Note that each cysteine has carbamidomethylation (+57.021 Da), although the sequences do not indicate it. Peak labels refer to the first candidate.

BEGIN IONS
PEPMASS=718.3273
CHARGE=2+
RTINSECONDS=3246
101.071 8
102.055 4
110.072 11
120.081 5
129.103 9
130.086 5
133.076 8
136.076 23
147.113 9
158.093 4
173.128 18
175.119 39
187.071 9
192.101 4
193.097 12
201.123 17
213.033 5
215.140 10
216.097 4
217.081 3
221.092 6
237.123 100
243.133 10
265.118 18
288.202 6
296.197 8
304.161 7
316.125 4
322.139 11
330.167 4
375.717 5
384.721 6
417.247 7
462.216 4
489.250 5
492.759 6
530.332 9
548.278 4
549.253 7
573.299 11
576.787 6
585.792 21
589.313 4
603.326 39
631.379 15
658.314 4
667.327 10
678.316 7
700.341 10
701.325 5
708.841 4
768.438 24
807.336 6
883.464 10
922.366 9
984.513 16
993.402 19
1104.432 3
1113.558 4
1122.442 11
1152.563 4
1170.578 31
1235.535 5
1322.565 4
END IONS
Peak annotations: y1+ = 147.113 | y4+ = 462.216 | y5+ = 549.253 | y7+ = 807.336 | y8+ = 922.366 | y9+ = 993.402 | y10+ = 1122.442 | y11+ = 1235.535 | y12+ = 1322.565 | b2+ = 201.123 | y1-H2O+ = 129.103 | y1-NH3+ = 130.086 | y10-H2O+ = 1104.432 | b3-H2O+ = 296.197 | a2+ = 173.128 | immonium E = 102.055
Best candidate: LSLEADEESGEEK
Confidence: confident
Molecular formula: C58H94N14O28; Calculated monoisotopic mass: 1434.6362 Da; Backbone bonds with an ion: 9 of 12; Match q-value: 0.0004; From protein: Alpha,alpha-trehalose-phosphate synthase [UDP-forming] 1 (tps-1, Q7YZT6); Observed mass: 1434.640 Da; Order taken from the database: G10-E12

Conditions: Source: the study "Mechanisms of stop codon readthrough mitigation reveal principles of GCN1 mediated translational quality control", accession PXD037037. Organisms in this study: Caenorhabditis elegans and Homo sapiens. Peptides were generated by digestion with trypsin. Acquired on Q Exactive HF with HCD.